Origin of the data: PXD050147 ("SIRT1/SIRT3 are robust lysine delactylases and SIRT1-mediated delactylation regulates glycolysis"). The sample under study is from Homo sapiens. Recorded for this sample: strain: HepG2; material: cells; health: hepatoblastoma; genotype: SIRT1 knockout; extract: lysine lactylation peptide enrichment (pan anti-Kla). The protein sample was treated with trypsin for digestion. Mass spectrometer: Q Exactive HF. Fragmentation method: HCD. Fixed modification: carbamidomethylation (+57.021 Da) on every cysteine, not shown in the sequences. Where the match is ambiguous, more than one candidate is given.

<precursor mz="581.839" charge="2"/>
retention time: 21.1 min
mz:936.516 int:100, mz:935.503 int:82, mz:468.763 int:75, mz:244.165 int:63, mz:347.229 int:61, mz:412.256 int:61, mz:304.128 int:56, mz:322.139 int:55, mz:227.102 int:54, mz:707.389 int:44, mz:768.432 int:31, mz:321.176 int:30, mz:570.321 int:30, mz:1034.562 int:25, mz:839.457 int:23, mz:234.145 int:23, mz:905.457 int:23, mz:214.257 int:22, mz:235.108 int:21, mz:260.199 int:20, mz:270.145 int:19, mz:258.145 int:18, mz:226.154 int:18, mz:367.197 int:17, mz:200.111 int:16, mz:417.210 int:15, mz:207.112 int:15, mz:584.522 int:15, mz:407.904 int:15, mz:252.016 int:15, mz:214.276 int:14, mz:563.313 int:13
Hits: {"KVDISK(lac)VSSK": "likely"}
Precursor neutral mass: 1161.663 Da
Identified fragments:
  234.145 y2
  321.176 y3
  707.389 y6
  935.503 y8
  1034.562 y9